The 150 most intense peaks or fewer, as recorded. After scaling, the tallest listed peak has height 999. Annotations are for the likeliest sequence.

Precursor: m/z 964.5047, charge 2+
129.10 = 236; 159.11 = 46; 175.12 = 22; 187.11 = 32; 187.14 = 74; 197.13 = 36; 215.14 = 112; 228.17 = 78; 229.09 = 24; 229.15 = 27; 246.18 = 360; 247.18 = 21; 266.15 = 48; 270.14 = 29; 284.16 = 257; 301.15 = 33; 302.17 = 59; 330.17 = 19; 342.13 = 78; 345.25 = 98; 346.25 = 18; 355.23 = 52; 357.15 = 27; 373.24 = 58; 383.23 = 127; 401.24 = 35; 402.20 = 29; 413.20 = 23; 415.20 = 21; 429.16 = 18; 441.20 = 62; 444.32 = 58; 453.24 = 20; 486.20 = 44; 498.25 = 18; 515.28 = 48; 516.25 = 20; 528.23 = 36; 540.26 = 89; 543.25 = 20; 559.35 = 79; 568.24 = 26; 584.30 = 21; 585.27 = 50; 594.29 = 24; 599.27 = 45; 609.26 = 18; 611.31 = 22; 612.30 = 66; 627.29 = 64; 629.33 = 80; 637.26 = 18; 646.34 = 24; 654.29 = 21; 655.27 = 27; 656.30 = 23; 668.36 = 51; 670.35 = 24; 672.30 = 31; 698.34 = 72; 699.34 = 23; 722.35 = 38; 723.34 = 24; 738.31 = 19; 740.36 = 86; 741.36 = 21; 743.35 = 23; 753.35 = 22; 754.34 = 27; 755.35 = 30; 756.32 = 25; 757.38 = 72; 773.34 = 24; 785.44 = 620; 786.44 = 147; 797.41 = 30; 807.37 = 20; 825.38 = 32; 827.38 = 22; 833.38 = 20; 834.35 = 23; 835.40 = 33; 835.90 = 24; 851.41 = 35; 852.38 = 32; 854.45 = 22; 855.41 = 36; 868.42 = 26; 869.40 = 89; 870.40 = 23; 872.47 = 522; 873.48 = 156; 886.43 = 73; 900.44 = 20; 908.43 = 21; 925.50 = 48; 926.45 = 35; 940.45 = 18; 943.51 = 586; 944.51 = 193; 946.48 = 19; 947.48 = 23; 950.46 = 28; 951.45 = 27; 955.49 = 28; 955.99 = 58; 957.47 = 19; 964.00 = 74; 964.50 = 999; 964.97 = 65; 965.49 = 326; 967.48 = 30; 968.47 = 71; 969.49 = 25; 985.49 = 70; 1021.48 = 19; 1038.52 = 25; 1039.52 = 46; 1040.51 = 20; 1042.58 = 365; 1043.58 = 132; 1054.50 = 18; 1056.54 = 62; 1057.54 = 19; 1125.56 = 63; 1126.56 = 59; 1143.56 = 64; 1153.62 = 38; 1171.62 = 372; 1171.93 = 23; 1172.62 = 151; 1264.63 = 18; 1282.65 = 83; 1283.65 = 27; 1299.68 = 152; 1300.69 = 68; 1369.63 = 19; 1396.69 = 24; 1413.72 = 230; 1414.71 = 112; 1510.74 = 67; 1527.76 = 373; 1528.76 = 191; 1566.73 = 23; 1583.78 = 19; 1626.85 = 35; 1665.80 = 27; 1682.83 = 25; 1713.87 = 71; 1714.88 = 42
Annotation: 246.18 (y2); 345.25 (y3); 444.32 (y4); 559.35 (y5); 785.44 (y7); 872.47 (y8); 943.51 (y9); 1042.58 (y10); 1171.62 (y11); 1299.68 (y12); 1413.72 (y13); 1527.76 (y14); 1626.85 (y15); 1713.87 (y16); 215.14 (b2); 302.17 (b3); 401.24 (b4); 515.28 (b5); 629.33 (b6); 757.38 (b7); 886.43 (b8); 985.49 (b9); 1056.54 (b10); 1143.56 (b11); 1682.83 (b16); 228.17 (y2-H2O); 229.15 (y2-NH3); 925.50 (y9-H2O); 1153.62 (y11-H2O); 1282.65 (y12-NH3); 1396.69 (y13-NH3); 1510.74 (y14-NH3); 197.13 (b2-H2O); 284.16 (b3-H2O); 383.23 (b4-H2O); 498.25 (b5-NH3); 611.31 (b6-H2O); 612.30 (b6-NH3); 740.36 (b7-NH3); 868.42 (b8-H2O); 869.40 (b8-NH3); 967.48 (b9-H2O); 968.47 (b9-NH3); 1038.52 (b10-H2O); 1125.56 (b11-H2O); 1566.73 (b15-NH3); 1665.80 (b16-NH3); 187.14 (a2); 373.24 (a4); 955.49 (p-H2O^2); 955.99 (p-NH3^2); 964.50 (p^2); 159.11 (internal-SV-CO); 187.11 (internal-SV); 229.09 (internal-NN); 301.15 (internal-SVN); 342.13 (internal-PED); 357.15 (internal-NNQ); 402.20 (internal-TSVN); 429.16 (internal-SPED); 441.20 (internal-PEDV); 540.26 (internal-PEDVV); 668.36 (internal-PEDVVK); 247.18 (y2+i); 346.25 (y3+i); 741.36 (b7-NH3+i); 786.44 (y7+i); 870.40 (b8-NH3+i); 873.48 (y8+i); 944.51 (y9+i); 1043.58 (y10+i); 1057.54 (b10+i); 1126.56 (b11-H2O+i); 1172.62 (y11+i); 1283.65 (y12-NH3+i); 1300.69 (y12+i); 1528.76 (y14+i); 1714.88 (y16+i)
Possible peptides:
  ITSVNNQEVASPEDVVKV [99%]
Modified residues: none | Explained intensity: 77% | Source protein: Probable periplasmic serine endoprotease DegP-like (degP1, Q1MJC5) | Residues: 481-498 | Peptide ends: one end was not made by the enzyme | Stretches of unproven order: I1-T2, P12-E13, K17-V18

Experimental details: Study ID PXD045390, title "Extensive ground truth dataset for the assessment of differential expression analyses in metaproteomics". enzyme=trypsin. Run on Orbitrap Exploris 480, fragmented with HCD.